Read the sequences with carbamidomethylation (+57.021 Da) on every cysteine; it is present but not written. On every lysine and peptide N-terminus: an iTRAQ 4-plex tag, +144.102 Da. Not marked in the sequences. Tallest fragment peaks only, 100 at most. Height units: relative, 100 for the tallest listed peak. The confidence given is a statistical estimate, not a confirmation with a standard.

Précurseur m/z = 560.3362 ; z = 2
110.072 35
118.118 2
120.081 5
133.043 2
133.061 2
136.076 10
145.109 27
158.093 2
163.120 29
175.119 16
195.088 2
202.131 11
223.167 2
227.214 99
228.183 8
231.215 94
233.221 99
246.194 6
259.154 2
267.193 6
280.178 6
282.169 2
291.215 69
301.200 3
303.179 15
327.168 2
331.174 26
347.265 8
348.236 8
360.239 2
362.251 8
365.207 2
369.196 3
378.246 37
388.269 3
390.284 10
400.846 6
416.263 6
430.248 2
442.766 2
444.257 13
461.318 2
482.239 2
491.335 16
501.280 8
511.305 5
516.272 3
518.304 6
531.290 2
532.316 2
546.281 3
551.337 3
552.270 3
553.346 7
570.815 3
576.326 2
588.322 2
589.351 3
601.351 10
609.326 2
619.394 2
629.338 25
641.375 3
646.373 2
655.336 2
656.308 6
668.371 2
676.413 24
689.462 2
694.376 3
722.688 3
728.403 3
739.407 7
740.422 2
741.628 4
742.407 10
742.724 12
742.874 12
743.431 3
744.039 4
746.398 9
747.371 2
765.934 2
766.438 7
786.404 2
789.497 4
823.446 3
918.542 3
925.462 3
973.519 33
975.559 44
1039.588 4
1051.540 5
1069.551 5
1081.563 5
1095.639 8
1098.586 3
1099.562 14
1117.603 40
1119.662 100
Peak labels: 291.215 -> y1 +K, 378.246 -> y2 +S, 491.335 -> y3 +I, 619.394 -> y4 +Q, 676.413 -> y5 +G, 789.497 -> y6 +L, 918.542 -> y7 +E, 202.131 -> b1 +G, 331.174 -> b2 +E, 444.257 -> b3 +L, 501.280 -> b4 +G, 629.338 -> b5 +Q, 360.239 -> y2-H2O, 303.179 -> a2, 416.263 -> a3, 551.337 -> p-H2O++, 1119.662 -> p, 145.109 -> intact tag
Best candidate: GELGQISK
Certainty: very strong
Modifications: only the fixed ones
Error: +3.5 ppm
Bond coverage: 7 of 7
Observed mass: 1118.658 Da
Peptide ends: one end was not made by the enzyme
Stretches of unproven order: none

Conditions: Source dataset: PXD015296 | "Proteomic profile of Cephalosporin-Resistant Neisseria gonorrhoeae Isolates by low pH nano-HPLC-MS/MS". Sample species: Neisseria gonorrhoeae. Experimental condition: material: cells; medium: GC agar; time: 20 h growth; extract: whole-cell lysate, tryptic peptides; itraq channels: reference strain ATCC 49226 (114) and three cephalosporin-resistant clinical isolates (115, 116, 117). Protease used: trypsin. Which instrument? Q Exactive.